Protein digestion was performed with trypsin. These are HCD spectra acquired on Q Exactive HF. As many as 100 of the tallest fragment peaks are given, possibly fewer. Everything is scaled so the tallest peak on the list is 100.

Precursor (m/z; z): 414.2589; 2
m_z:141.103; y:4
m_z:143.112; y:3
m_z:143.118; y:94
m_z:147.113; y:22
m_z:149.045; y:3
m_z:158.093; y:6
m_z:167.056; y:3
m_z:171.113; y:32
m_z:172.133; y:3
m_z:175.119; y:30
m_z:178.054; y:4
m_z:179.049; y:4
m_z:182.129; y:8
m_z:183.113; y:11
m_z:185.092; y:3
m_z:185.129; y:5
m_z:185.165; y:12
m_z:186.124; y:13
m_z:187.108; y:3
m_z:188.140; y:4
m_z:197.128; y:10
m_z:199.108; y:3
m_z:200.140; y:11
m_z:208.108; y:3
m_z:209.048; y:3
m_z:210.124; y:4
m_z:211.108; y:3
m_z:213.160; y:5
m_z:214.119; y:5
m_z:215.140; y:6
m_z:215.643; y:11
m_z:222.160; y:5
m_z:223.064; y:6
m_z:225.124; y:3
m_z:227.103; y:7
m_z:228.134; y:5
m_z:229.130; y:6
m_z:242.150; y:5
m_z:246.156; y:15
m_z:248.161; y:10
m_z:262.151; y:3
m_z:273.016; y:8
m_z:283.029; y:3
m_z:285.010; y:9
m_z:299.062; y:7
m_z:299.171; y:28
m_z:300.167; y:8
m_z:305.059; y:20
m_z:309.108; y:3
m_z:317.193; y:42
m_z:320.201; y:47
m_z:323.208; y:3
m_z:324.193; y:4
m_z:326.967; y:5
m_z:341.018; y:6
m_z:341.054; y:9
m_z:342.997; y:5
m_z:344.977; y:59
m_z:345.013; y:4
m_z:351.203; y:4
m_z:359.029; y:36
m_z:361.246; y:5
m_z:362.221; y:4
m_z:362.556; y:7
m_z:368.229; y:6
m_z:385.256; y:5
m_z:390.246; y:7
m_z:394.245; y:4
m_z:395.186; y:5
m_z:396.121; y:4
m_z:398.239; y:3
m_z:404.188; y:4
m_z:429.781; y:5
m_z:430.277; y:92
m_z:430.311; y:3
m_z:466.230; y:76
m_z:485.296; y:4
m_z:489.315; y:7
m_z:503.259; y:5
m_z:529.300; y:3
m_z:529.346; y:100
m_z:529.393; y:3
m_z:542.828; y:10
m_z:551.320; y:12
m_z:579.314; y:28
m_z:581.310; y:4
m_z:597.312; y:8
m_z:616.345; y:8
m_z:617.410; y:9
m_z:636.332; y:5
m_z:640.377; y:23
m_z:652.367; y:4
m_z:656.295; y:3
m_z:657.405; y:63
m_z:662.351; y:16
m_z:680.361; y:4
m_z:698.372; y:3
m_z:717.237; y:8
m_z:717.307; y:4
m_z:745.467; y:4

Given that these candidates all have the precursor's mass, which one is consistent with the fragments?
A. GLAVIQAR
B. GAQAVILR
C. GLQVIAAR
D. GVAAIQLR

Result: C, GLQVIAAR. Compare the matched b and y ions: 5 for A, 1 for B, 10 for C and 4 for D.

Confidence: 99%
Interpreted peaks: {"143.118": "a2", "158.093": "y1-NH3", "171.113": "b2", "175.119": "y1", "185.129": "int. IA", "185.165": "int. VI-CO", "200.140": "int. QV-CO", "213.160": "int. VI", "215.643": "y4++", "228.134": "int. QV", "229.130": "y2-NH3", "242.150": "int. LQ", "246.156": "y2", "299.171": "b3", "300.167": "y3-NH3", "317.193": "y3", "398.239": "b4", "430.277": "y4", "529.346": "y5", "640.377": "y6-NH3", "657.405": "y6"}